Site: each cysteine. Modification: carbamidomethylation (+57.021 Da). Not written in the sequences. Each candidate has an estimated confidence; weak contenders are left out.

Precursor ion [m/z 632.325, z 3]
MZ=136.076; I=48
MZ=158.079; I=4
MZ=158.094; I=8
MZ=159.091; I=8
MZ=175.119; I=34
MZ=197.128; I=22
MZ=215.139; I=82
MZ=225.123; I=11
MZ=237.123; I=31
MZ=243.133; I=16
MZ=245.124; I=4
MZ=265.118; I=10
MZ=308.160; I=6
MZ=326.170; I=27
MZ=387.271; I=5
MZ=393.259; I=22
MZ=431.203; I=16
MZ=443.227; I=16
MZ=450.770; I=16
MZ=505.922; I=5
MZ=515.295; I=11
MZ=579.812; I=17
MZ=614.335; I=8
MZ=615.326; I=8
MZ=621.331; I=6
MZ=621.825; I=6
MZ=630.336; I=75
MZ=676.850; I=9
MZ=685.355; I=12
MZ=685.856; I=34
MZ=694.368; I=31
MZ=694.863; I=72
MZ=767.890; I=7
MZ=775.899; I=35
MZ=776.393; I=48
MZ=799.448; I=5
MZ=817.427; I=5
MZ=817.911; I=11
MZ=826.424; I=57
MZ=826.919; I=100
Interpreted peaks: y1 = 175.119; y3 = 387.271; y6 2+ = 393.259; y7 2+ = 450.770; y8 2+ = 515.295; y9 2+ = 579.812; y10 2+ = 630.336; y11 2+ = 694.368; y12 2+ = 775.899; y13 2+ = 826.424; b2 = 243.133; y1-NH3 = 158.094; y10-H2O 2+ = 621.331; y10-NH3 2+ = 621.825; y11-NH3 2+ = 685.856; y13-NH3 2+ = 817.911; b2-H2O = 225.123; b3-H2O = 326.170; a2 = 215.139; internal TY-CO = 237.123; internal TY = 265.118; imm. Y = 136.076; y13 2+ iso1 = 826.919
Likeliest peptide: ELTYQTEEDRKNVLR at M+1 (prob. 75%); alternatively ELTYQ[Deamidated]TEEDRKNVLR (prob. 15%)

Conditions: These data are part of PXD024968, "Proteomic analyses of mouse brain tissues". Organism of origin: Mus musculus. Digestion enzyme: trypsin. Fragmentation: HCD; instrument: Q Exactive HF.